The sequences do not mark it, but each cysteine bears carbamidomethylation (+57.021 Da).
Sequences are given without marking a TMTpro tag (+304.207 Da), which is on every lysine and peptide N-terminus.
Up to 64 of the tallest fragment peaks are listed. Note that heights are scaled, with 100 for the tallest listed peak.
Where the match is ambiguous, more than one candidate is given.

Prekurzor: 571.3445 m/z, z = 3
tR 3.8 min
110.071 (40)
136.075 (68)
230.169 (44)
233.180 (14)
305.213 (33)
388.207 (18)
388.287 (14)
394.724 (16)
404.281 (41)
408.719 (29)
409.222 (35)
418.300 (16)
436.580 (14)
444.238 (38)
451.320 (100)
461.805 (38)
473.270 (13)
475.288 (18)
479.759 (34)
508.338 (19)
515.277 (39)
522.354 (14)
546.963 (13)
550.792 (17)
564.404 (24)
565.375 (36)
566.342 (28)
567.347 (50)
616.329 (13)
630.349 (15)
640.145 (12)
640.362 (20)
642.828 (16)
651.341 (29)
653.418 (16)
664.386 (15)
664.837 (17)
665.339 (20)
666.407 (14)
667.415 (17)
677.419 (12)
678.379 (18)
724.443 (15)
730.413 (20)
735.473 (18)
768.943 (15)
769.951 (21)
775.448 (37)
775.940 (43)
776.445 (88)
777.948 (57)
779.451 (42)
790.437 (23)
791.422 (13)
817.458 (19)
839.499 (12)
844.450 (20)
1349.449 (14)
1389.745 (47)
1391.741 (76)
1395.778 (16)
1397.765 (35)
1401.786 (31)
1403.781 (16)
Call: LENELRTTK - probable, 90%
Mods: only the fixed ones; Chemical formula: C62[13C]14H132N16[15N]4O23; Calculated monoisotopic mass: 1711.0125 Da; Precursor mass error: -0.5 ppm; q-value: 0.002; Protein: Neurofilament light polypeptide (NEFL, P07196); Location: 354-362; Taxon: Homo sapiens; Precursor neutral mass: 1711.012 Da
Peaks accounted for: 305.213: intact tag, 418.300: b1, 451.320: y1, 461.805: y5^2+, 653.418: y3, 790.437: b4

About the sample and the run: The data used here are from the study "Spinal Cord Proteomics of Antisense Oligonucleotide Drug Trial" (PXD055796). Species: Homo sapiens. Sample conditions: run type: fraction series; material: spinal cord tissue; extract: high-pH reversed-phase peptide fraction; fraction: 87. Digestion protease: trypsin. Peptides were fragmented with HCD and the spectra were recorded on Orbitrap Astral.